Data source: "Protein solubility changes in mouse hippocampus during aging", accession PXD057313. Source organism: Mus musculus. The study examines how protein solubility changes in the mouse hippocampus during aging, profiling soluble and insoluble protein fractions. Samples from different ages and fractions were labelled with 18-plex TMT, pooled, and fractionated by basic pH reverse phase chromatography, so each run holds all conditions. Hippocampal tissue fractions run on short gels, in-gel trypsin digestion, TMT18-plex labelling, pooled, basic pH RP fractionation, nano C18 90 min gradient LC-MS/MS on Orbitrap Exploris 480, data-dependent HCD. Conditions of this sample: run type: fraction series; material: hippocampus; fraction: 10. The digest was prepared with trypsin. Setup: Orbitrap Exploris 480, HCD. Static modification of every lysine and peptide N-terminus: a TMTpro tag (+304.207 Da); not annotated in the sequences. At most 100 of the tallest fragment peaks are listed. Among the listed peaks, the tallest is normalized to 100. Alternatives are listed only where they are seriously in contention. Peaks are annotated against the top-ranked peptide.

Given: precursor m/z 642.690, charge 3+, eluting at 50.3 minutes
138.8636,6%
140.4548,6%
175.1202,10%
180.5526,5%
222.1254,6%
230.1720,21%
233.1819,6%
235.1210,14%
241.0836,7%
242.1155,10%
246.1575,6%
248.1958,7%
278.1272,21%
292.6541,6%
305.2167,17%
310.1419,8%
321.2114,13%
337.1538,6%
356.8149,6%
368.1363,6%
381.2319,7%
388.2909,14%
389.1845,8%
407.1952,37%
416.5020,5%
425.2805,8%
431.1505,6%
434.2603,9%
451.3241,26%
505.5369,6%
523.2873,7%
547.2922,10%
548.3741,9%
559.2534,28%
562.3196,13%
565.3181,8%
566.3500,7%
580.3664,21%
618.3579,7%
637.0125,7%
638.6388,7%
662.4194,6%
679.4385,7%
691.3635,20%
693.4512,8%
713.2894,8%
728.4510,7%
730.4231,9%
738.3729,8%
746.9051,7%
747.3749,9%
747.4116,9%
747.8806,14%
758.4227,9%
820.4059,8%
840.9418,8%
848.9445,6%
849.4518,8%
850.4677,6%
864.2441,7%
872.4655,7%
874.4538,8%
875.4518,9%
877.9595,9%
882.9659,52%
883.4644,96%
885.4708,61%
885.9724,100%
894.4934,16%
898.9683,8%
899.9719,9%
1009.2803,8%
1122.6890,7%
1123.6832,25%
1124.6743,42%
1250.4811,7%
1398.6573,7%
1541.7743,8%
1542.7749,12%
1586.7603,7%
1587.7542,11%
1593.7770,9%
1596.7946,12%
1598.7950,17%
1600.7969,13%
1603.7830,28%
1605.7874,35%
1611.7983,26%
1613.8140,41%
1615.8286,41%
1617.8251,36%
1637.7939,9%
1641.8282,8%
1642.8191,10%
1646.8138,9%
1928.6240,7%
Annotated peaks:
y1 +K	451.3241
y2 +E	580.3664
y3 +L	693.4512
y4++ +R	425.2805
y7++ +EQE	618.3579
y9++ +QE	746.9051
b1 +E	434.2603
b2 +Q	562.3196
b3 +E	691.3635
b4 +E	820.4059
b9++	738.3729
precursor-NH3+++	637.0125
cleaved tag	305.2167
y9++ M+1	747.4116
Proposed sequence: EQEEQERLEK
Certainty: 0.90
Close rivals: n/a
PTMs: only the fixed ones; Molecular formula: C69[13C]14H138N18[15N]4O29; Theoretical neutral mass: 1925.0351 Da; Share of listed intensity explained: 12%; Bonds covered: 8 of 9; Organism: Mus musculus; Neutral mass: 1925.048 Da; Order taken from the database: Q5-E6